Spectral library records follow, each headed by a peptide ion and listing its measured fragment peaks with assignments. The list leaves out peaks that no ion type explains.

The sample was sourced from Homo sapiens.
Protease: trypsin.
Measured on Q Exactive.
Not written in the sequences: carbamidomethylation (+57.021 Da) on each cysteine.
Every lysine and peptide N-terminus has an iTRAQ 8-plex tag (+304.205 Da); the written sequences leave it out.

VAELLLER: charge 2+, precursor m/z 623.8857
158.092 = 17 (y1-NH3)
175.119 = 86 (y1)
314.171 = 15 (internal AEL)
376.283 = 26 (a1)
404.278 = 100 (b1)
475.315 = 13 (b2)
604.357 = 33 (b3)
643.414 = 33 (y5)
717.449 = 31 (b4)
772.461 = 15 (y6)
830.530 = 16 (b5)
843.495 = 52 (y7)
ID confidence: 0.99

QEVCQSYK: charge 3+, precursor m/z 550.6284
102.055 = 11 (Imm-E)
133.043 = 37 (Imm-C(cam))
136.076 = 43 (Imm-Y)
305.209 = 24 (intact tag)
433.267 = 64 (b1)
451.315 = 76 (y1)
534.316 = 18 (a2)
562.310 = 100 (b2)
614.379 = 25 (y2)
633.386 = 12 (a3)
661.379 = 37 (b3)
701.411 = 19 (y3)
ID confidence: 0.99

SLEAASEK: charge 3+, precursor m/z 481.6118
102.055 = 33 (Imm-E)
305.209 = 20 (intact tag)
392.242 = 36 (b1)
451.315 = 100 (y1)
487.314 = 16 (b2-H2O)
505.326 = 37 (b2)
562.344 = 15 (y2-H2O)
580.357 = 16 (y2)
634.368 = 93 (b3)
667.389 = 23 (y3)
705.404 = 42 (b4)
ID confidence: 0.99

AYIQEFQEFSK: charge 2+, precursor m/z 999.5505
136.076 = 12 (Imm-Y)
348.250 = 9 (a1)
376.247 = 100 (b1)
451.315 = 43 (y1)
511.316 = 26 (a2)
538.352 = 15 (y2)
539.309 = 65 (b2)
624.399 = 11 (a3)
652.395 = 27 (b3)
685.417 = 9 (y3)
780.453 = 17 (b4)
909.498 = 18 (b5)
ID confidence: 0.90